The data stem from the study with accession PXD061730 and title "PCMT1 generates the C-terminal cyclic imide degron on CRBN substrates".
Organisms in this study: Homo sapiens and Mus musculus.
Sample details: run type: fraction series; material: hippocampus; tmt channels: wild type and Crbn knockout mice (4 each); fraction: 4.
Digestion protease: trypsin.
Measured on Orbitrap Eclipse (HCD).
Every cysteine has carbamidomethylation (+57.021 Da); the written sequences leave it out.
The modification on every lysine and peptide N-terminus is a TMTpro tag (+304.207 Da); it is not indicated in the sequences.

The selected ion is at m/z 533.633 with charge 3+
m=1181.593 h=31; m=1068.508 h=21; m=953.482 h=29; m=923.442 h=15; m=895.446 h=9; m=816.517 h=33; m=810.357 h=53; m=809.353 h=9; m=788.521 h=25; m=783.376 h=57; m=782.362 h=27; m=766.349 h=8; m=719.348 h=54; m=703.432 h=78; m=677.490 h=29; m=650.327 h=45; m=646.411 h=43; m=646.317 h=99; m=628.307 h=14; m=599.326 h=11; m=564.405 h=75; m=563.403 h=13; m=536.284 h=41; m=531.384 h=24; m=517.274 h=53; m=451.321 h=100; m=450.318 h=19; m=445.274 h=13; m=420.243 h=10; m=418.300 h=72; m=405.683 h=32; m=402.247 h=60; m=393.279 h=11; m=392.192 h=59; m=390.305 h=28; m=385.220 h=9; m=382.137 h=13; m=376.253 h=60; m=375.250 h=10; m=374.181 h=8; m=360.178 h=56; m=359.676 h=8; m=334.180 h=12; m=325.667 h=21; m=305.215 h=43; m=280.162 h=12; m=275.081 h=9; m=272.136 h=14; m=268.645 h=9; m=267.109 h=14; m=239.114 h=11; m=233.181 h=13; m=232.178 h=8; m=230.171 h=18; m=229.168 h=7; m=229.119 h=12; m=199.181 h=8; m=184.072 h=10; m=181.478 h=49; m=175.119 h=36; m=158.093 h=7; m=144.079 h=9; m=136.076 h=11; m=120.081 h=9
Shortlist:
  LLDGLHEDLNR: 50%
  ILDGLHEDLNR: 50%
Fragment ions for the leading candidate:
646.317  y5
703.432  b4
418.300  b1
402.247  y3
392.192  y6++
783.376  y6
517.274  y4
646.411  b3
305.215  tag ion
175.119  y1
816.517  b5
1181.593  y10
953.482  y8
390.305  a1
788.521  a5
531.384  b2
1068.508  y9
272.136  y2-NH3
628.307  y5-H2O
267.109  internal-HE
382.137  internal-HED
229.119  internal-LD
239.114  internal-HE-CO
599.326  b8++
385.220  y3-NH3
766.349  y6-NH3
158.093  y1-NH3